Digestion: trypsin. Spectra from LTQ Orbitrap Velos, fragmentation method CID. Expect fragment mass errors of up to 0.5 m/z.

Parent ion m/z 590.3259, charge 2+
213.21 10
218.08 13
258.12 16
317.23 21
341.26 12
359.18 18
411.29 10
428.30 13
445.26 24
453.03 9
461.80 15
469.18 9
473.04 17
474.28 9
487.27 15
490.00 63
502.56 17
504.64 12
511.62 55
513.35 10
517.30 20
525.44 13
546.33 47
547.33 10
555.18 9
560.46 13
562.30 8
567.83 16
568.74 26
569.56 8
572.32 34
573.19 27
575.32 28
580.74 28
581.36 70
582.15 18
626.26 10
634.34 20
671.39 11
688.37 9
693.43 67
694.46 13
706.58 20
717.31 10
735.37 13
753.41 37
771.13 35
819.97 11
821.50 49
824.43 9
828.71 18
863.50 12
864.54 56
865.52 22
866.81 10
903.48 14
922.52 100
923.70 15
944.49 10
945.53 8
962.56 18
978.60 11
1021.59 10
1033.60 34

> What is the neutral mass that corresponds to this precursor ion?
The value is 1178.637 Da, the product of (m/z − 1.00728) and 2.

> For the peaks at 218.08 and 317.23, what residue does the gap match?
The two peaks differ by 99.15; this matches valine (V), residue mass 99.07.

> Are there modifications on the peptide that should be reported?
No, none.

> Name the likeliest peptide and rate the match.
SAVTQFTQVAK [high, 99%]

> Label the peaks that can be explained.
y8 (922.52) | parent-18^2 (581.36) | y6 (693.43) | y9^2 (511.62) | y7 (821.50) | y5 (546.33) | b10 (1033.60) | y4 (445.26) | y3 (317.23) | b6 (634.34) | b9 (962.56) | b4 (359.18) | b3 (258.12) | y8^2 (461.80) | b5 (487.27) | y8 isotope (923.70) | y2 (218.08) | b7 (735.37) | y4-17 (428.30) | y6 isotope (694.46) | b4-18 (341.26) | b8 (863.50) | y9 (1021.59) | y7^2 (411.29) | y5 isotope (547.33) | b7-18 (717.31) | b9-18 (944.49) | b5-18 (469.18)

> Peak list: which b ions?
b3, b4, b5, b6, b7, b8, b9 and b10.

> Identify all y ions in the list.
y2, y3, y4, y5, y6, y7, y8 and y9.

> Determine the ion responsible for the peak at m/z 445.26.
At m/z 445.26 the ion is y4, which denotes the last 4 residues (QVAK), charge 1+.